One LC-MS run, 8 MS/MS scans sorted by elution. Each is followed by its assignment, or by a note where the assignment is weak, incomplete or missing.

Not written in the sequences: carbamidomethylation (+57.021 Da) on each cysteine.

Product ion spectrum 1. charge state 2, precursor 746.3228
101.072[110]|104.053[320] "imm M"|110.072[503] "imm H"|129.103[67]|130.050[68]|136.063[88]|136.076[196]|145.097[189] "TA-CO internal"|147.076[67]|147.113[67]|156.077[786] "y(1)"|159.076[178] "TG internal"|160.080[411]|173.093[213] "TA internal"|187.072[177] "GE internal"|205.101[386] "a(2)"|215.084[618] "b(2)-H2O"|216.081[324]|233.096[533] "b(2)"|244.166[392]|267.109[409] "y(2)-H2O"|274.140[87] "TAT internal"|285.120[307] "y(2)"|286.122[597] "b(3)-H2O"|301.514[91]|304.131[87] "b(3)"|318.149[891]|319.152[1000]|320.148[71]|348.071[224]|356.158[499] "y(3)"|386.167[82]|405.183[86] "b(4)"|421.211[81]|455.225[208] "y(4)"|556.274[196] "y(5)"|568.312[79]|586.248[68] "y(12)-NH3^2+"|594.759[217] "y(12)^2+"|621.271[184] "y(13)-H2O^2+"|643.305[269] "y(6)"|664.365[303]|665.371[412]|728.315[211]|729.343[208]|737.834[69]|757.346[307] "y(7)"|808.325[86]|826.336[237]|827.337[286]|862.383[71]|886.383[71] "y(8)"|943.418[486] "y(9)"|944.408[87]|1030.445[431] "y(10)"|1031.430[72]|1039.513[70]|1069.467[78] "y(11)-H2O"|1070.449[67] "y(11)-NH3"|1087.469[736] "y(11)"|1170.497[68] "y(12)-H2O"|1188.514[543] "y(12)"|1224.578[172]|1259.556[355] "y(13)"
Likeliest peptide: MTATGSGENSTVAEH (0.99)
Cleavages seen: 13 of 14; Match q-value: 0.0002; Order not fixed by the main ion series: M1-T2

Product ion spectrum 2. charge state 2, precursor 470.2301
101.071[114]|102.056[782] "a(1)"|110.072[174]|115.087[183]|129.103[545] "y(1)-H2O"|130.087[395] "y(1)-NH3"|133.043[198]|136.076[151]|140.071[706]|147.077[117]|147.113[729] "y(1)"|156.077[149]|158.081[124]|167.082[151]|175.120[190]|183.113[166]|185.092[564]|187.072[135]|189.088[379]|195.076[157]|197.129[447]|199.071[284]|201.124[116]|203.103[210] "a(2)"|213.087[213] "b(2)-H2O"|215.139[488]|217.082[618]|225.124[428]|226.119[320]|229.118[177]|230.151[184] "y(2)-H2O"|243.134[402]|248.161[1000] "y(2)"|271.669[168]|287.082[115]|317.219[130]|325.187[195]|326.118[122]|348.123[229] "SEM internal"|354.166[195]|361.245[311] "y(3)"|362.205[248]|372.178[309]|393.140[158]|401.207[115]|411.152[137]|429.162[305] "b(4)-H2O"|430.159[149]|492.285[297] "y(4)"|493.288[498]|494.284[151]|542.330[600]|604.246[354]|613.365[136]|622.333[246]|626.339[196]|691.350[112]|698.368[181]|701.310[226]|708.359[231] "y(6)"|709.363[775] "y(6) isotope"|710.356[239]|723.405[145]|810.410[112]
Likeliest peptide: ETSEMITK selected as M+1 (0.99)
Cleavages seen: 5 of 7; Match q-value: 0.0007; Species: Gallus gallus; Order not fixed by the main ion series: E1-T2, S3-E4

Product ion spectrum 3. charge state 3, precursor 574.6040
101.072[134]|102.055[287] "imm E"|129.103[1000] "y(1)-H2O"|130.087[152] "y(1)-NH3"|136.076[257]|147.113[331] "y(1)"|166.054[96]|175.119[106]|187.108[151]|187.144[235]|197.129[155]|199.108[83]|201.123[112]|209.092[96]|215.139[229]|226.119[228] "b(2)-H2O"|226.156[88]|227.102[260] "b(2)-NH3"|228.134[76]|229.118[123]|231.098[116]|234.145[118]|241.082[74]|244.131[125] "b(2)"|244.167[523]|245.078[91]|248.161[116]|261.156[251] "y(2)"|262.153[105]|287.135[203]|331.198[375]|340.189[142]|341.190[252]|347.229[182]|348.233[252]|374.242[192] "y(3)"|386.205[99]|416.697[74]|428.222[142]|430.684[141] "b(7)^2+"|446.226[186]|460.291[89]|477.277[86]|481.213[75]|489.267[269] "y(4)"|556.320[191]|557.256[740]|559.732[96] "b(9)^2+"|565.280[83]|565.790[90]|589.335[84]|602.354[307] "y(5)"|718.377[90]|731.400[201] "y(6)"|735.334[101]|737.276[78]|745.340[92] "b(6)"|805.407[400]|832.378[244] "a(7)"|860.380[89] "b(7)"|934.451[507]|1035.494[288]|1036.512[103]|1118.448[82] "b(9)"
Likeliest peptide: DKKEEDDEELDLNK selected as M+2 (0.99)
Cleavages seen: 9 of 13; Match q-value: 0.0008; Species: Gallus gallus; Order not fixed by the main ion series: D1-K2, K3-D6

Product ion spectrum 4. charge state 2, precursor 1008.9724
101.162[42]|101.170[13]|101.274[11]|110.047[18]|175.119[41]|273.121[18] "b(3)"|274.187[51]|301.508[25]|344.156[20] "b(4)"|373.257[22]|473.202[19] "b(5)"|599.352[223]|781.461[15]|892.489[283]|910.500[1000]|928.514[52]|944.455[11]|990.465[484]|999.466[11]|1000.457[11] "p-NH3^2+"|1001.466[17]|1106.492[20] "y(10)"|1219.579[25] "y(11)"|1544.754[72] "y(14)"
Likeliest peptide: ASNAEPEVIQSN[Deamidated]GQVSEEK (0.60); or ASNAEPEVIQSNGQ[Deamidated]VSEEK (0.05); or ASNAEPEVIQ[Deamidated]SNGQVSEEK (0.05)
The peaks do not settle the modification site.

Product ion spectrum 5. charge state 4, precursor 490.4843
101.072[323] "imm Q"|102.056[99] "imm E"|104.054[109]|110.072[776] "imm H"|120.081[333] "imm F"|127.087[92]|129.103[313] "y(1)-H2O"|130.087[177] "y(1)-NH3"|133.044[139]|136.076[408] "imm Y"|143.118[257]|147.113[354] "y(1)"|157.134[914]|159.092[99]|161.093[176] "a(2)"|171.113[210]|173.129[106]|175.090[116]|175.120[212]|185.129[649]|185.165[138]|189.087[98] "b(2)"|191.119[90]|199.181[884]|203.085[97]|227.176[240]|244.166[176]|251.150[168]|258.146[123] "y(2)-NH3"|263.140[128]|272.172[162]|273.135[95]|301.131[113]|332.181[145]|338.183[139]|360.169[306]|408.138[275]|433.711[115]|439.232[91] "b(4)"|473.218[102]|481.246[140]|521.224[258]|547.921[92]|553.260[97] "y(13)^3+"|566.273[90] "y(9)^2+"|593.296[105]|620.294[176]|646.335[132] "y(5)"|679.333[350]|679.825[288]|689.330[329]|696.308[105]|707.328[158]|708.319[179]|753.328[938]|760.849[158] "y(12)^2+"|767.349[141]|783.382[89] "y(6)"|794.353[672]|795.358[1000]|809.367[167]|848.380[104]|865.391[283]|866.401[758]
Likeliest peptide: TSLHYPESFNHSFHQK (0.90)
Cleavages seen: 7 of 15; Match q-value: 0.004; Species: Gallus gallus; Order not fixed by the main ion series: T1-S2, Y5-E7, S8-N10, S12-Q15

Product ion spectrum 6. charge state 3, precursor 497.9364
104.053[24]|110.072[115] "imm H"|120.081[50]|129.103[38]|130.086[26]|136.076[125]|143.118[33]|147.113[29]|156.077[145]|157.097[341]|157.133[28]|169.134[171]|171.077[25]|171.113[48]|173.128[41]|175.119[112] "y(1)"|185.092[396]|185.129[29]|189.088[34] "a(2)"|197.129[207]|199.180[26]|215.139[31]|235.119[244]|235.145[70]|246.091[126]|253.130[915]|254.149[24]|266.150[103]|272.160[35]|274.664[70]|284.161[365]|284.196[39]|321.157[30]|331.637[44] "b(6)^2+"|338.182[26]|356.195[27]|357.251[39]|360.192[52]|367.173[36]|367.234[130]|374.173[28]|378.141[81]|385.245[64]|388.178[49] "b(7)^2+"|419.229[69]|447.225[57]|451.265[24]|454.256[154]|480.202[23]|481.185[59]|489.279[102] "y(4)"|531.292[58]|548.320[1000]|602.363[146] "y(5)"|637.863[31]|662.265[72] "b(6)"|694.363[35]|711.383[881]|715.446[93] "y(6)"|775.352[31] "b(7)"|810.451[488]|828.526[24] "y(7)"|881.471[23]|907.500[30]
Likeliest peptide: TDGHNHLIINLSR selected as M+2 (0.75)

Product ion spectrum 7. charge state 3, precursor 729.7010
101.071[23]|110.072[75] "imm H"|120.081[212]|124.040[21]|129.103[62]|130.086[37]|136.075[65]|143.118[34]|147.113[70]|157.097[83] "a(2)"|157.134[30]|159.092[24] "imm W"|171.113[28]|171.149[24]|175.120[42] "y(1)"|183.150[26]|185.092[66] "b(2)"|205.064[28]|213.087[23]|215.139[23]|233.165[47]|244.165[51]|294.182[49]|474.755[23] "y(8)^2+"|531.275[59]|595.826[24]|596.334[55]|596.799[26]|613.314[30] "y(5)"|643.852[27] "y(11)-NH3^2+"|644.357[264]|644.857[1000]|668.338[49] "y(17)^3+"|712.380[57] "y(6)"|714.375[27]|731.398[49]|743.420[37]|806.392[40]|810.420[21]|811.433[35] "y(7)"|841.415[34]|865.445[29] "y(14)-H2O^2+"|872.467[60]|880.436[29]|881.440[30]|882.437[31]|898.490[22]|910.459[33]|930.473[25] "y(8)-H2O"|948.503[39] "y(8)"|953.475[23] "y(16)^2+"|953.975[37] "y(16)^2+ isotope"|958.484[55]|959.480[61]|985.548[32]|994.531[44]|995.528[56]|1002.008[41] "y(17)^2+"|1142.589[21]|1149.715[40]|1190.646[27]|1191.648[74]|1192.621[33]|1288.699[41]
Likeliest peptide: PSPSAEEWELIHVVTEAHR (0.90)
Cleavages seen: 7 of 18; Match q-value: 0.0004; Species: Gallus gallus; Order not fixed by the main ion series: P1-S2, S4-I11, T15-H18

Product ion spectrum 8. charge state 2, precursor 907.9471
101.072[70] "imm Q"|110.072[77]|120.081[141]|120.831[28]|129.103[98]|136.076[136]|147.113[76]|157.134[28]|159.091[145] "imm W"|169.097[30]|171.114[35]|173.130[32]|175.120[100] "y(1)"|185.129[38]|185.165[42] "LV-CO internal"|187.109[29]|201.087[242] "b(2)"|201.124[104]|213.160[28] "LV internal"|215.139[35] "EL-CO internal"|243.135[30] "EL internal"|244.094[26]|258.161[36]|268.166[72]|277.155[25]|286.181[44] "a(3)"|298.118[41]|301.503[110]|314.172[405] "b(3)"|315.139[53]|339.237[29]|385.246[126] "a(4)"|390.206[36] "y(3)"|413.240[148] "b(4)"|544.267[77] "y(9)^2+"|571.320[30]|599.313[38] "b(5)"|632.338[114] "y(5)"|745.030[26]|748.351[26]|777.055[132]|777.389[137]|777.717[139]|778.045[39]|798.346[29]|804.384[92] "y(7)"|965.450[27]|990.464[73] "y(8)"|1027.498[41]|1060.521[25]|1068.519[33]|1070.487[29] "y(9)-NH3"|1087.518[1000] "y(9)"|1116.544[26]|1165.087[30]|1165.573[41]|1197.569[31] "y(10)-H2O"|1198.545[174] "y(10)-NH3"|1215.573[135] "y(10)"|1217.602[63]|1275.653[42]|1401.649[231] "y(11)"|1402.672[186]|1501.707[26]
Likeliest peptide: AELVWQPWGDLETNR selected as M+1 (0.99)
Cleavages seen: 10 of 14; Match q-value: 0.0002; Species: Gallus gallus; Order not fixed by the main ion series: A1-E2, G9-D10, L11-E12, T13-N14

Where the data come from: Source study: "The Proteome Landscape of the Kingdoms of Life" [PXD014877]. The sample: organism: Gallus gallus; fraction: high-pH fraction 7. Cleavage enzyme: trypsin. Spectra were acquired by HCD fragmentation; the instrument was Q Exactive.